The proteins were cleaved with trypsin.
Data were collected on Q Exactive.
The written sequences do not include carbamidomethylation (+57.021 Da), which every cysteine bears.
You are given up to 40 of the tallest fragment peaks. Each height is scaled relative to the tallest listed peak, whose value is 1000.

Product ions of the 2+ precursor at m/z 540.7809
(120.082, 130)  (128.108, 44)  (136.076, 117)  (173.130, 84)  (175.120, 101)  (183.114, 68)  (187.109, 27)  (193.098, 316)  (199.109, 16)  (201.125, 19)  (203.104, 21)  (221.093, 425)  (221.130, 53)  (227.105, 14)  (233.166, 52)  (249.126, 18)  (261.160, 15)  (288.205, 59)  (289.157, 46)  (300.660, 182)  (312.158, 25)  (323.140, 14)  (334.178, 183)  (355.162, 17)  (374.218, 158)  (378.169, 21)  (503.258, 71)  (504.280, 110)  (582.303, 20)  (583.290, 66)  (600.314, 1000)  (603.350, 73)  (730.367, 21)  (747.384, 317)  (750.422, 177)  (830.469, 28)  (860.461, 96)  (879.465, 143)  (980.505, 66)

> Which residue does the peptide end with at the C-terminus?
Arginine, i.e. R.

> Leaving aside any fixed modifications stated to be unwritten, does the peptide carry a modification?
No, none.

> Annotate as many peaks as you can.
y1 at 175.120, y4 at 374.218, y5 at 503.258, y6 at 600.314, y6++ at 300.660, y7 at 747.384, y8 at 860.461, b2 at 221.093, b3 at 334.178, y6-H2O at 582.303, y6-NH3 at 583.290, a2 at 193.098, internal PE-CO at 199.109, internal PE at 227.105, internal LF-CO at 233.166, internal LF at 261.160, internal PEGA at 355.162, imm(F) at 120.082, imm(Y) at 136.076

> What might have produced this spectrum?
GYLFPEGAAR
Assignment confidence: very high, 99%
Alternatives: nothing close

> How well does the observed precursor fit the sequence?
Referenced to the computed m/z of 540.7773, the error is +6.7 ppm.

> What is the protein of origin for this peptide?
Monodehydroascorbate reductase 1, peroxisomal (MDAR1, Q9LFA3), residues 53 to 62; it is shared, with other genes numbering 1.